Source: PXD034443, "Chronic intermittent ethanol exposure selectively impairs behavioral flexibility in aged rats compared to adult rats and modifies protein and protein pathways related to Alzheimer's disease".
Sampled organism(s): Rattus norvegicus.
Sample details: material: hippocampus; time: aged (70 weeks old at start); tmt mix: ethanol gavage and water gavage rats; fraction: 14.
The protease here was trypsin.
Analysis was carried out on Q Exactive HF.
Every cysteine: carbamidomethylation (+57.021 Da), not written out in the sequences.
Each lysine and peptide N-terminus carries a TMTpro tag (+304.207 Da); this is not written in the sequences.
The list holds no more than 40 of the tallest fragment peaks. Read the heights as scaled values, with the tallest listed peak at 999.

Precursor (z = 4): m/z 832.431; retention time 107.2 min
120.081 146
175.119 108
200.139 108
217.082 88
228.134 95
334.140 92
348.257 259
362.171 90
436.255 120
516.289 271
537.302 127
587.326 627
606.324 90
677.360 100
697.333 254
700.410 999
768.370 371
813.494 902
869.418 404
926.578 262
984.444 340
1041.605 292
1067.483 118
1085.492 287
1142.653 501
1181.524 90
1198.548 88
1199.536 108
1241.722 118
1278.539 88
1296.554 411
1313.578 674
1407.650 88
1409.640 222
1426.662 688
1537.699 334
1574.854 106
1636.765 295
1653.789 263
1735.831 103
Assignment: MTCATDTNNIQVVFDAVTDIIIANNLR
Certainty: 99%
PTMs: only the fixed ones; Molecular formula: C136[13C]7H237N37[15N]2O47S2; Theoretical neutral mass: 3325.6971 Da; Cleavages seen: 21 of 26; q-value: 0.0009; Protein match: Guanine nucleotide-binding protein G(o) subunit alpha (Gnao1, P59215); Taxon: Rattus norvegicus; Measured neutral mass: 3325.695 Da; Termini: one end was not made by the enzyme; Residues whose order the peaks leave open: Q11-V12, F14-A16, N24-L26
Peak identities:
m/z 700.410: y(6)
m/z 813.494: y(7)
m/z 1426.662: b(10)
m/z 1313.578: b(9)
m/z 587.326: y(5)
m/z 1142.653: y(10)
m/z 1296.554: b(9)-NH3
m/z 869.418: b(5)
m/z 768.370: b(4)
m/z 984.444: b(6)
m/z 1537.699: b(11)-NH3
m/z 1636.765: b(12)-NH3
m/z 1041.605: y(9)
m/z 1085.492: b(7)
m/z 516.289: y(4)
m/z 1653.789: b(12)
m/z 926.578: y(8)
m/z 697.333: b(3)
m/z 1409.640: b(10)-NH3
m/z 120.081: imm. F
m/z 537.302: b(2)
m/z 436.255: b(1)
m/z 1241.722: y(11)
m/z 1067.483: b(7)-H2O
m/z 1199.536: b(8)
m/z 200.139: int NI-CO
m/z 175.119: y(1)
m/z 1574.854: y(14)
m/z 1735.831: b(13)-NH3
m/z 228.134: int NI
m/z 334.140: int FDA
m/z 1181.524: b(8)-H2O
m/z 362.171: int VFD
m/z 217.082: int TD